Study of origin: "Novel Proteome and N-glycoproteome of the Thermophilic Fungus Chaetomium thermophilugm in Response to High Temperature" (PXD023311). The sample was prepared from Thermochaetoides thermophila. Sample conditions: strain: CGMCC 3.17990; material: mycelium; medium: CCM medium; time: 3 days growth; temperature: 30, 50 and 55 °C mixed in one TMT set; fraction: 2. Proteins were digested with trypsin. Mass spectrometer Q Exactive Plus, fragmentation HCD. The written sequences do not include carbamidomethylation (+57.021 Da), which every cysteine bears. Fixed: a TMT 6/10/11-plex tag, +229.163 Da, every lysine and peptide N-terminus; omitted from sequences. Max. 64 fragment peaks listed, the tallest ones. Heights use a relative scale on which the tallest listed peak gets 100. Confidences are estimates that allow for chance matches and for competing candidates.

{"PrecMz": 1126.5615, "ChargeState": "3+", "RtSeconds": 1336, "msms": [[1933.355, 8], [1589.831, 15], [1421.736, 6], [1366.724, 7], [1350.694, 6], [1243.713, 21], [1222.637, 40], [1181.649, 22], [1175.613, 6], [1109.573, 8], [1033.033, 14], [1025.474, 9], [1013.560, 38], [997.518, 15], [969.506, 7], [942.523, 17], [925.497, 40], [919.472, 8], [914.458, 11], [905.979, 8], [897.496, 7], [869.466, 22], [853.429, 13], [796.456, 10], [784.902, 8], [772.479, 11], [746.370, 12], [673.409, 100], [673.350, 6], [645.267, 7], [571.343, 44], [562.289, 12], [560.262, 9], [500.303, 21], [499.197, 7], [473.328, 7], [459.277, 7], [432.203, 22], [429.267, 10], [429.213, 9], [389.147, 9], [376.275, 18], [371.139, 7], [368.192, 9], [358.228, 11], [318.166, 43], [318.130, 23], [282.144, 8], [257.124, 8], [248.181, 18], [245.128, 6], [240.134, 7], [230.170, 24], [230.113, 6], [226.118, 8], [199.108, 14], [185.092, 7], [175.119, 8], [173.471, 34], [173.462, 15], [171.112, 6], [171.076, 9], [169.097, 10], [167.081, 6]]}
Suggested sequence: QAAAPQEPSSESSDCSTATPSSSLVPAEK (fairly confident, 90%)
Bond coverage: 11 of 28 | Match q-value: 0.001 | Protein: Large ribosomal subunit protein mL38 (CTHT_0028920, G0S7V2) | Organism: Chaetomium thermophilum | Precursor neutral mass: 3376.663 Da | Residues whose order the peaks leave open: P5-Q6, P8-S9, S10-T19, P20-L24, P26-E28
Annotated peaks: y1 +K at 376.28, y4 +PAE at 673.41, y5 +V at 772.48, y10 at 1243.71, b1 +Q at 358.23, b2 +A at 429.27, b3 +A at 500.30, b4 +A at 571.34, b6 +PQ at 796.46, b7 +E at 925.50, b9 +PS at 1109.57, a7 at 897.50, internal AAP at 240.13, internal AAPQ at 368.19, whole tag at 230.17